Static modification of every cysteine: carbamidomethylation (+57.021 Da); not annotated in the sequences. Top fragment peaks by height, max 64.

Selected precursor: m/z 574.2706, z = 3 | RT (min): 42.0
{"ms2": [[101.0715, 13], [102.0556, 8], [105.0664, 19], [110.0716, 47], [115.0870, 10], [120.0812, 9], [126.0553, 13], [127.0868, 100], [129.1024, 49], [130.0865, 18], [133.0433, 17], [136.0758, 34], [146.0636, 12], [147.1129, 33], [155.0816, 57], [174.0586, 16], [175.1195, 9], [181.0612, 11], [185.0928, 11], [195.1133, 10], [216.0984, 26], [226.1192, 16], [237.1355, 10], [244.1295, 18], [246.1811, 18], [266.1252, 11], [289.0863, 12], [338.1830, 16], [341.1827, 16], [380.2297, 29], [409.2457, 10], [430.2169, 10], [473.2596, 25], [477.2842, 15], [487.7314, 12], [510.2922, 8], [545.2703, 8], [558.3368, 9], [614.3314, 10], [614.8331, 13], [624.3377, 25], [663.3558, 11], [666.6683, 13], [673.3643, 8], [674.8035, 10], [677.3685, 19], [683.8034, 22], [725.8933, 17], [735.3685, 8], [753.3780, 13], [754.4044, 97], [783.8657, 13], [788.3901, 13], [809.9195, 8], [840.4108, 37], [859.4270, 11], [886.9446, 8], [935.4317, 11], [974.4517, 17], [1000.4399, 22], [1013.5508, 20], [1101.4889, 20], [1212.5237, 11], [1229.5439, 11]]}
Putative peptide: GPTVHQTCSENTYVK
Chance of being right: 0.99
Runners-up: none
Mods: only the fixed ones
Calculated mass: 1719.7886 Da
Intensity explained: 54%
Cleavages seen: 12 of 14
Protein match: Integrin alpha-M (ITGAM, P11215)
Location: 106-120
Taxon: Homo sapiens
Neutral mass: 1719.790 Da
Residues the ladder does not order: G1-P2, T3-V4
Peak annotations: y1 = 147.1129 | y2 = 246.1811 | y3 = 409.2457 | y4 = 510.2922 | y5 = 624.3377 | y6 = 753.3780 | y7 = 840.4108 | y8 = 1000.4399 | y9 = 1101.4889 | y10 = 1229.5439 | y11²⁺ = 683.8034 | y13²⁺ = 783.8657 | b2 = 155.0816 | y1-H2O = 129.1024 | y1-NH3 = 130.0865 | y6-H2O = 735.3685 | y10-NH3 = 1212.5237 | y11-H2O²⁺ = 674.8035 | a2 = 127.0868 | NT internal = 216.0984 | VH internal = 237.1355 | HQ internal = 266.1252 | TVH internal = 338.1830 | Q immonium = 101.0715 | E immonium = 102.0556 | H immonium = 110.0716 | C(cam) immonium = 133.0433 | Y immonium = 136.0758

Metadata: The sample is from Homo sapiens. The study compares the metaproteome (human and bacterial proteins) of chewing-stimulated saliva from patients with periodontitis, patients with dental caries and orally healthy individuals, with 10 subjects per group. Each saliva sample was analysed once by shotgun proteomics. Sample details: material: stimulated saliva; extract: LysC and trypsin digest; method: nano-LC C18 reversed phase, Q Exactive HF, top12 DDA HCD. Precursors were fragmented using HCD.